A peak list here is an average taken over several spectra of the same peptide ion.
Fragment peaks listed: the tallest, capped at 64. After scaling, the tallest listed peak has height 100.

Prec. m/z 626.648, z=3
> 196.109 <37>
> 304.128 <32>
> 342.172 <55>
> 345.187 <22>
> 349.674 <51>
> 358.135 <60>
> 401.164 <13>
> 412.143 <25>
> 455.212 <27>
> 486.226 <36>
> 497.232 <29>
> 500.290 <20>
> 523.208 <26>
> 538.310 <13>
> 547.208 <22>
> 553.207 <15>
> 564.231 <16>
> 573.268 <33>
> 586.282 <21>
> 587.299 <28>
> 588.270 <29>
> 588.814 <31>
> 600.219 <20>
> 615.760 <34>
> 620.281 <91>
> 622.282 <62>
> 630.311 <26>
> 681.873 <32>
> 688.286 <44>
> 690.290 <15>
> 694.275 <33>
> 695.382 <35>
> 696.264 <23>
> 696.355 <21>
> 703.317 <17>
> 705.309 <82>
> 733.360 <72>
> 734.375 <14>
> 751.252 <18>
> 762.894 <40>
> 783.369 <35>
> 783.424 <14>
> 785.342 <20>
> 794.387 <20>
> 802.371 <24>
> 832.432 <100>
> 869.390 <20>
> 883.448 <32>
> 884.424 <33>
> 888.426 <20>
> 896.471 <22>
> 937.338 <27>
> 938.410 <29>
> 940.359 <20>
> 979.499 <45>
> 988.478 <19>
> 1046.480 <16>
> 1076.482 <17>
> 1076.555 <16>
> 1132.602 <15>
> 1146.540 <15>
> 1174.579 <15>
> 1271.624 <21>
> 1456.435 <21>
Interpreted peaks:
832.432	y8
620.281	y6
705.309	b6
733.360	y7
358.135	int(NDQ)
342.172	int(PPF)
979.499	y9
688.286	b6-NH3
587.299	y11^2
412.143	b4-NH3
802.371	b7
785.342	b7-NH3
1046.480	b9
1076.555	y10
734.375	y7 iso1
Possible identities:
1. ANDQYLPPFVIVDDSGK	highly likely, 90%
Theoretical neutral mass: 1876.9207 Da
Bond coverage: 6 of 16
Order not fixed by the main ion series: A1-L6, V12-K17

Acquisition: Sample origin: Zea mays. Fragmented using CID.